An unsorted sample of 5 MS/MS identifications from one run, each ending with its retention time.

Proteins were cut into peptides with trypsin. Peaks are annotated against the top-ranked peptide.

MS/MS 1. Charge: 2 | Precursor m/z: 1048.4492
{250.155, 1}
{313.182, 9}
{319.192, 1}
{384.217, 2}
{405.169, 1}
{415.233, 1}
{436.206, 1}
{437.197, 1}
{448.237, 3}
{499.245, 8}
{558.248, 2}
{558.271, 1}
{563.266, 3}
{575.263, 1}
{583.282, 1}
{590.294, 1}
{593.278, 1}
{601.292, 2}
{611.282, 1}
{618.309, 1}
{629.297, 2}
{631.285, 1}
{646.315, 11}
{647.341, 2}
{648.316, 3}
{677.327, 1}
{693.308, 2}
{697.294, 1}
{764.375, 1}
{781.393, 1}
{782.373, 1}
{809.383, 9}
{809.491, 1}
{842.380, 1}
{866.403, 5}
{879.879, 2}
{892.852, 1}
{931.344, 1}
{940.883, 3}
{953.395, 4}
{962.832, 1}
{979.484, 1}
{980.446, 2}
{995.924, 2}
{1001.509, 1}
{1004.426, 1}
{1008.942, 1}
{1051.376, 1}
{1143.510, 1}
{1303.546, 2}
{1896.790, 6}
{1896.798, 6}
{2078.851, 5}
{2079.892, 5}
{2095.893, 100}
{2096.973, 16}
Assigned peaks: y3 at 319.192 | y4 at 448.237 | y5 at 563.266 | y8 at 953.395 | y16 at 1896.798 | b3 at 313.182 | b4 at 384.217 | b5 at 499.245 | b6 at 646.315 | b7 at 809.383 | b8 at 866.403 | b9 at 980.446 | b10 at 1143.510 | b11 at 1303.546 | y17-NH3++ at 1004.426 | b6-NH3 at 629.297 | p at 2095.893
Best hit: AQLADFYGNYC(+57.02)TEDETAK
ID confidence: 0.99
Alternatives: none
Elution time: 45.6 minutes

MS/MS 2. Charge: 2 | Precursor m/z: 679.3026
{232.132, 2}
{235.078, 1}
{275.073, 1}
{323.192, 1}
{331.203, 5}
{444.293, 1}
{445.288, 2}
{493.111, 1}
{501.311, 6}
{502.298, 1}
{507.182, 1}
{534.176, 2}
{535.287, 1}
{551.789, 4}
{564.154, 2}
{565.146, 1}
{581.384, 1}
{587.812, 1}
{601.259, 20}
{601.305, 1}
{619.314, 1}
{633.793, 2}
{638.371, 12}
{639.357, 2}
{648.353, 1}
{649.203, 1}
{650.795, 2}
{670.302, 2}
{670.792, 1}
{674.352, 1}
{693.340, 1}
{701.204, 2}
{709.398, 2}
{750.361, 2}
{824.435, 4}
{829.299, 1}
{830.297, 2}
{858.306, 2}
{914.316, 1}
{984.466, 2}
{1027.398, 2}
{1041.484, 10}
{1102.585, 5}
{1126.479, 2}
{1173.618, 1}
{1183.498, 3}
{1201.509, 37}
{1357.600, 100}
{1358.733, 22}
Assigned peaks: y3 at 331.203 | y4 at 444.293 | y5 at 501.311 | y6 at 638.371 | y7 at 709.398 | y8 at 824.435 | y9 at 984.466 | y10 at 1041.484 | y11 at 1201.509 | y11++ at 601.259 | y12++ at 650.795 | b5 at 534.176 | b6 at 649.203 | b9 at 914.316 | b10 at 1027.398 | b11 at 1126.479 | b12 at 1183.498 | p-H2O++ at 670.302 | p-NH3++ at 670.792 | p at 1357.600 | C(+57.02)GC(+57.02)D internal at 493.111
Best hit: GVC(+57.02)GC(+57.02)DAHGIVGR
ID confidence: 0.99
Alternatives: none
Elution time: 10.1 minutes

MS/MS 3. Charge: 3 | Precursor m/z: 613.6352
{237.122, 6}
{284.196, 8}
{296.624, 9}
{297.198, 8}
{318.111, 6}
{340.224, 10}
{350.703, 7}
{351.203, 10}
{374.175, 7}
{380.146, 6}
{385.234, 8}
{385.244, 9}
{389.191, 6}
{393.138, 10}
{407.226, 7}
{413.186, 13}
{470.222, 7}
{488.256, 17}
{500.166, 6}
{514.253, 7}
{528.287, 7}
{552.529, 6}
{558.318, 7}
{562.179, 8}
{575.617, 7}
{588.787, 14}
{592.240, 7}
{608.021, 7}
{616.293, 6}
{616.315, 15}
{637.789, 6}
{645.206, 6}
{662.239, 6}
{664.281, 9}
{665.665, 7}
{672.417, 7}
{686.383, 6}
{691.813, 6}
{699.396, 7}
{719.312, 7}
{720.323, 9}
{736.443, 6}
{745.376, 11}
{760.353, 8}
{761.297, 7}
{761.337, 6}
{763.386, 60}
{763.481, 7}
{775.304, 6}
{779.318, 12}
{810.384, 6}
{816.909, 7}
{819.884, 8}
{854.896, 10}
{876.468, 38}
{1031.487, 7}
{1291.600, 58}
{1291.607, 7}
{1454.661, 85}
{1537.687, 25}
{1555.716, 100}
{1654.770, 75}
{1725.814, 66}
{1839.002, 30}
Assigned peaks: y3 at 351.203 | y4 at 488.256 | y5 at 616.315 | y6 at 763.386 | y7 at 876.468 | y10++ at 588.787 | y11 at 1291.607 | y12 at 1454.661 | y13 at 1555.716 | y14 at 1654.770 | y15 at 1725.814 | b3 at 284.196 | b4 at 385.244 | y11-NH3++ at 637.789 | y12-NH3++ at 719.312 | y13-H2O at 1537.687 | y15-NH3++ at 854.896 | b7-NH3 at 760.353 | TYD internal at 380.146 | YDN internal at 393.138
Best hit: IAVTYDNGEIFQHFGK
ID confidence: 0.99
Alternatives: none
Elution time: 52.9 minutes

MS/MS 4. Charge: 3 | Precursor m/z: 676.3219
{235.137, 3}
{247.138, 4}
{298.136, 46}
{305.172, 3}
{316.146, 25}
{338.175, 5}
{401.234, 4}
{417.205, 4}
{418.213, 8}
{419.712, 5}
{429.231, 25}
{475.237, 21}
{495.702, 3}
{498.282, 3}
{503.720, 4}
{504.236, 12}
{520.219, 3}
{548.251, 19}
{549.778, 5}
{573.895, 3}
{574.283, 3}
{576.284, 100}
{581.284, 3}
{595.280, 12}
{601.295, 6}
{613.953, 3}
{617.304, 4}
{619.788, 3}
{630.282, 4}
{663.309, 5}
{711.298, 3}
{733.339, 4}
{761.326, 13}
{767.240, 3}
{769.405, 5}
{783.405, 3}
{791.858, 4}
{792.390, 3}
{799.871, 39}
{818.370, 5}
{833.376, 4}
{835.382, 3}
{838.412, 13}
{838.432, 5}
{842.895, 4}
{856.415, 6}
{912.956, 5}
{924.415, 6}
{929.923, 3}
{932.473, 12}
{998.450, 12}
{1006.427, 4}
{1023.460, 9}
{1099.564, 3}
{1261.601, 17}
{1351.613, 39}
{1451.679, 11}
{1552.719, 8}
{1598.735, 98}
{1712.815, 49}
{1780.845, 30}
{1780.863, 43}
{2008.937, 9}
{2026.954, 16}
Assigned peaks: y3 at 418.213 | y4 at 475.237 | y5 at 576.284 | y6++ at 338.175 | y7 at 838.412 | y7++ at 419.712 | y8 at 998.450 | y9++ at 548.251 | y13 at 1598.735 | y13++ at 799.871 | y14++ at 856.415 | y15++ at 912.956 | b3 at 316.146 | b4 at 429.231 | b7 at 769.405 | b8 at 932.473 | b10++ at 595.280 | b12 at 1451.679 | b13 at 1552.719 | b3-H2O at 298.136 | p at 2026.954 | PC(+57.02)YV internal at 520.219 | PKDYP internal at 601.295 | PKDYPC(+57.02) internal at 761.326
Best hit: DSLLPKDYPC(+57.02)YVTGWGR
ID confidence: 0.99
Alternatives: none
Elution time: 62.4 minutes

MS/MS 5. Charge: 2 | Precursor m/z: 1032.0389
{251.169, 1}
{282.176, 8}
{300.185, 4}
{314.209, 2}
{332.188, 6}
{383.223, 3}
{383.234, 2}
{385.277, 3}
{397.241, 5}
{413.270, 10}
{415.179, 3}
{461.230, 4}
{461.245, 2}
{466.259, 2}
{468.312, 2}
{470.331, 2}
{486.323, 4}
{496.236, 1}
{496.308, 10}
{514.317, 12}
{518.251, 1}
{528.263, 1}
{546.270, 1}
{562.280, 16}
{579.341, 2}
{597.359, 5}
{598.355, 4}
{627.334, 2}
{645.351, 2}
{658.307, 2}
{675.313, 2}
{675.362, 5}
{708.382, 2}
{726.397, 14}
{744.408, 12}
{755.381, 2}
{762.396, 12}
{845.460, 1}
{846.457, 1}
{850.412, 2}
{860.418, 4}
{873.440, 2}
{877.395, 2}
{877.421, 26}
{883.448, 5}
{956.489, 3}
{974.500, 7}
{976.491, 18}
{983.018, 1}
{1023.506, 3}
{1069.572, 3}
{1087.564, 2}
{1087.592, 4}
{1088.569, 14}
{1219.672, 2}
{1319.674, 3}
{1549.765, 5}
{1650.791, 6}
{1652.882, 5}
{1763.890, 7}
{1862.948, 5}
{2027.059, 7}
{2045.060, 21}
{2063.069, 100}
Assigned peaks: y3 at 332.188 | y4 at 461.230 | y5 at 562.280 | y6 at 675.362 | y7 at 762.396 | y8 at 877.421 | y9 at 976.491 | y12 at 1319.674 | y14 at 1549.765 | y15 at 1650.791 | y16 at 1763.890 | y17 at 1862.948 | b3 at 300.185 | b4 at 413.270 | b5 at 514.317 | b7 at 744.408 | b8 at 845.460 | b9 at 974.500 | b10 at 1087.592 | y16-H2O++ at 873.440 | b3-H2O at 282.176 | b5-H2O at 496.308 | b6-H2O at 597.359 | b7-H2O at 726.397 | b9-H2O at 956.489 | b10-H2O at 1069.572 | a4 at 385.277 | a5 at 486.323 | p-NH3++ at 1023.506 | p at 2063.069 | b8 isotope at 846.457
Best hit: VTVLTTETEIVDSLTEGQK
ID confidence: 0.99
Alternatives: none
Elution time: 78.4 minutes